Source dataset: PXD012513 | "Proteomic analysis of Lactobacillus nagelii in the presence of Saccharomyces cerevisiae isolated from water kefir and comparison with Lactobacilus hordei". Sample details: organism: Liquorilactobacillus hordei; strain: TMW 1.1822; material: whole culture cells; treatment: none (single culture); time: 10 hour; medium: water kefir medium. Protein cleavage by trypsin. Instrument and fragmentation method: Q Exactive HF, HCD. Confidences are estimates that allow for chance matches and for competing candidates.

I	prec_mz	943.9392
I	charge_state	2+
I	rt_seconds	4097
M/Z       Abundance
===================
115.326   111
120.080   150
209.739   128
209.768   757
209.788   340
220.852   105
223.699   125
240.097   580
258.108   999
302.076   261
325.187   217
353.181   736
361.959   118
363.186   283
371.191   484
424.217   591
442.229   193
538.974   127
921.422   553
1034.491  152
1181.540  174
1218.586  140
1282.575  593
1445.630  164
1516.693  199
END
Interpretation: EQIAYTM(ox)IDTDNISEK
Reliability: probable
PTMs: oxidation on M7 | Calculated monoisotopic mass: 1885.8615 Da | Share of listed intensity explained: 71% | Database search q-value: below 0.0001 | Protein: D-3-phosphoglycerate dehydrogenase (BSQ49_11115, A0A3Q8CDC4) | Residues: 351-366 | Observed mass: 1885.864 Da | Order not shown by the fragments: E1-Q2, D9-I13, S14-K16
Annotation: b2-H2O (240.10); b2 (258.11); b3-H2O (353.18); y3 (363.19); b3 (371.19); b4-H2O (424.22); b4 (442.23); y8 (921.42); y9 (1034.49); y10 (1181.54); y11-CH4SO (1218.59); y11 (1282.58); y12 (1445.63); y13 (1516.69)